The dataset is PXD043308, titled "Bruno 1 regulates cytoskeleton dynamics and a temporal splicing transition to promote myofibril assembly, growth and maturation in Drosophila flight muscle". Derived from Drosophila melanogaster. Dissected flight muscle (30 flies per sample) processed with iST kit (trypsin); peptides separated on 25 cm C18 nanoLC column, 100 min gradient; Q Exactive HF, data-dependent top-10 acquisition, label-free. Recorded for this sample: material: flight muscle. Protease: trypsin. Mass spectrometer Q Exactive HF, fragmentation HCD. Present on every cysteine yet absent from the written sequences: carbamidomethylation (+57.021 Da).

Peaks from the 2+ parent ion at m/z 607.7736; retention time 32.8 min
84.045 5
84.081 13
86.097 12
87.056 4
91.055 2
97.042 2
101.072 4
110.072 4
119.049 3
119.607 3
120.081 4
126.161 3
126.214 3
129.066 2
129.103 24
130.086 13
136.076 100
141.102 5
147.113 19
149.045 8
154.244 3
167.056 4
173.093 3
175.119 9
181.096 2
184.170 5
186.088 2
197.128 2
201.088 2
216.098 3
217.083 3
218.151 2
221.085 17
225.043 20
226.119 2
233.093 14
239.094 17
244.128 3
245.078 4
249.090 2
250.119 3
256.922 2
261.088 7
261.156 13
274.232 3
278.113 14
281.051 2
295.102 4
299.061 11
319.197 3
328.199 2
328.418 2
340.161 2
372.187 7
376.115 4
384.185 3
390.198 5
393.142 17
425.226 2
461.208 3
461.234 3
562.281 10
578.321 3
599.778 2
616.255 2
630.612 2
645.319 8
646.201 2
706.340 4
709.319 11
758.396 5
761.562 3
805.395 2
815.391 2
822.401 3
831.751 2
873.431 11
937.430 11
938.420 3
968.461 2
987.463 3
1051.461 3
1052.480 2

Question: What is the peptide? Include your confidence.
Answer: YNDLM[+15.9949]TAENK [very high, 99%]

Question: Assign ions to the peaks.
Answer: imm. E-H2O (84.045), imm. K-NH3 (84.081), imm. L/I (86.097), imm. N (87.056), y1-H2O (129.103), y1-NH3 (130.086), imm. Y (136.076), y1 (147.113), internal TA (173.093), internal AE (201.088), y2-NH3 (244.128), internal M[+15.9949]T (249.090), a2 (250.119), b2-NH3 (261.088), y2 (261.156), b2 (278.113), y3-H2O (372.187), b3-NH3 (376.115), y3 (390.198), b3 (393.142), y4 (461.234), y5 (562.281), y6-CH4SO (645.319), y6 (709.319), y7 (822.401), y8-CH4SO (873.431), y8 (937.430), y9 (1051.461)

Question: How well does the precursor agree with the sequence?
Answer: The theoretical m/z is 607.7715, which gives an error of +3.4 ppm.